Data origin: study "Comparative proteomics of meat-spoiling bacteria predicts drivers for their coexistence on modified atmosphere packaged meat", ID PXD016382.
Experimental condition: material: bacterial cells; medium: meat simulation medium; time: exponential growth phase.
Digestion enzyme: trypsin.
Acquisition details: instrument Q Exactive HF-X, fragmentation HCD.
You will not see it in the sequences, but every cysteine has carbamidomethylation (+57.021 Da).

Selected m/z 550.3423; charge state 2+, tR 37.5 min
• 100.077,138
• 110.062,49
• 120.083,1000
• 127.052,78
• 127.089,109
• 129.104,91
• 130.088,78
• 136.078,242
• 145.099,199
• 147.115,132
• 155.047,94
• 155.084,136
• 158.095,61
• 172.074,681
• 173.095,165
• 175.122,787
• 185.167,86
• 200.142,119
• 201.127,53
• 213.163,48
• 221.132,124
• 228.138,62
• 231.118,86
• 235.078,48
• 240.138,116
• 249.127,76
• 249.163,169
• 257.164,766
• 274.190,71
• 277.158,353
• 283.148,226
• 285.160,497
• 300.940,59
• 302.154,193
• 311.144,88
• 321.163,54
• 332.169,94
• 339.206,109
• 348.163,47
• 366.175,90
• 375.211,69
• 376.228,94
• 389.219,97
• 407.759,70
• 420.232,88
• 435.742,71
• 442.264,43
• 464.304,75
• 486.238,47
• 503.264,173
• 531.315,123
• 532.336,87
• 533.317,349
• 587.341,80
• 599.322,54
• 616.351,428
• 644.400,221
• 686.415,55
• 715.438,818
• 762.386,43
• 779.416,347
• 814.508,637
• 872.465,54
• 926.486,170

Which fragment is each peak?
y1+ +R 175.122, y4+ +DIK 531.315, y5+ +L 644.400, y6+ +A 715.438, y7+ +V 814.508, y7++ 407.759, y1-NH3+ 158.095, y4-H2O++ 257.164

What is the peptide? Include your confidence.
REVALDIKR
Estimated confidence: 90%